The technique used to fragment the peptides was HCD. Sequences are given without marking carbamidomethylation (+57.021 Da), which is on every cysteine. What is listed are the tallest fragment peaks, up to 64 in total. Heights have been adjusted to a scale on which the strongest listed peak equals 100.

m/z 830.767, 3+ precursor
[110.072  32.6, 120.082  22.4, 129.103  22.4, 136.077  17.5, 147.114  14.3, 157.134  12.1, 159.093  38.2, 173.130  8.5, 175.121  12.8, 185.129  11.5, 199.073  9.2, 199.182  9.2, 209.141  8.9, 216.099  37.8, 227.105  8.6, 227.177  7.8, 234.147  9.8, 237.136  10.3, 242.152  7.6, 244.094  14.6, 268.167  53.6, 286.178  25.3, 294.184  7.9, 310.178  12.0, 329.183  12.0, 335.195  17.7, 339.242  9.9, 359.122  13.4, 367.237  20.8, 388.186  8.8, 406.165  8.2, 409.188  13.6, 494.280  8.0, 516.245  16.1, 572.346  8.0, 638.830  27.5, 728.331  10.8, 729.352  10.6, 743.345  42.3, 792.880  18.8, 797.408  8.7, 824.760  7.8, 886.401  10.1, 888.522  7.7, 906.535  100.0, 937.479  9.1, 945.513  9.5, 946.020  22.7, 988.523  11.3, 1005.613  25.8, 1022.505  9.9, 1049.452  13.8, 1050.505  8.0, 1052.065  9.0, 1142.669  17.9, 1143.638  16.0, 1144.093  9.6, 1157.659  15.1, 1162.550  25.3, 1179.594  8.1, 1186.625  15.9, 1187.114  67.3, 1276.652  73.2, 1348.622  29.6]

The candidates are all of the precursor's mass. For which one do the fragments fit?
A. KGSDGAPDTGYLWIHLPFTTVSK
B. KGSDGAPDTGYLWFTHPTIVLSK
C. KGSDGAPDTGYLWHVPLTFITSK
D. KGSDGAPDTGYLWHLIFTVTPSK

(C)
Matched ions (b and y): 11 for A, 11 for B, 16 for C and 13 for D.

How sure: firm, 99%
Ions assigned:
ion	m/z
immonium H	110.072
immonium F	120.082
y1-18	129.103
immonium Y	136.077
y1	147.114
y3-18(2+)	159.093
internal HV-28	209.141
y2	234.147
internal HV	237.136
internal DGA	244.094
y3	335.195
b4	388.186
b6	516.245
internal PLTFI	572.346
b8	728.331
b14(2+)	743.345
b15(2+)	792.880
precursor-18(3+)	824.760
b10	886.401
y8-18	888.522
y8	906.535
y9	1005.613
b11	1049.452
y19(2+)	1052.065
y10	1142.669
y21-18(2+)	1144.093
b12	1162.550
b13	1348.622